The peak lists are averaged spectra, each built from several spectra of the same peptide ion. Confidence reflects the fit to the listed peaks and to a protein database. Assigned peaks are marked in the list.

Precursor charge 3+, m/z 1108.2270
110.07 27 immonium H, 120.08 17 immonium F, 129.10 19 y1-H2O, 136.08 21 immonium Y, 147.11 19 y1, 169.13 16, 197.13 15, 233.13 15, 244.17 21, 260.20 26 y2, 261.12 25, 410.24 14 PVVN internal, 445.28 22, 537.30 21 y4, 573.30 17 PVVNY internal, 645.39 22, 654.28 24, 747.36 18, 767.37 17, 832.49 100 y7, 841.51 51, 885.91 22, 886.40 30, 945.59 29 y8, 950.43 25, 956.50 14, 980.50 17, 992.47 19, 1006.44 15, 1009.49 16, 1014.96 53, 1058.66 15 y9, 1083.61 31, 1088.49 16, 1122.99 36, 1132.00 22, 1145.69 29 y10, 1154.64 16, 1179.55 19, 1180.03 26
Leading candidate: VMVTSHLGRPTEGEYNEEF[Deamidated]SLLPVVNYLK [probable]
Molecular formula: C150H232N36O47S
Calculated mass: 3321.6591 Da
Explained intensity: 36%
From protein: Phosphoglycerate kinase (pgk, P0A799)
Location: 54-82
Taxon: Escherichia coli

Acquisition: Species of origin: Escherichia coli. Fragmentation: HCD.